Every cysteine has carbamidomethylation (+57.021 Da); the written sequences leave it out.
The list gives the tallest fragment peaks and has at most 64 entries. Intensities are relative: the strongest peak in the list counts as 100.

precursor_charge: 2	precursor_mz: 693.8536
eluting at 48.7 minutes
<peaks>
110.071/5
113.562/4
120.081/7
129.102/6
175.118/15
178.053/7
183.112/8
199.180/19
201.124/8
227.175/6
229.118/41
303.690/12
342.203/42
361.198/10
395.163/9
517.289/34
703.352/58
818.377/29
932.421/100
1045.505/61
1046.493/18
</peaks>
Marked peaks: 175.118 [y1] | 199.180 [internal IL-CO] | 201.124 [a2] | 227.175 [internal IL] | 229.118 [b2] | 342.203 [b3] | 361.198 [y2] | 517.289 [y4] | 703.352 [y6] | 818.377 [y7] | 932.421 [y8] | 1045.505 [y9]
Match: LDILNDGEGVWR (99%)
PTMs: none
Molecular formula: C61H95N17O20
Precursor error: -0.9 ppm
Explained intensity: 85%
Backbone bonds with an ion: 8 of 11
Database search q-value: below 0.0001

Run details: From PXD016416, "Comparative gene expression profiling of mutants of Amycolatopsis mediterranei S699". Taxonomy: Amycolatopsis mediterranei S699. Sample conditions: material: cells. Cleavage enzyme: trypsin. Acquired on Q Exactive.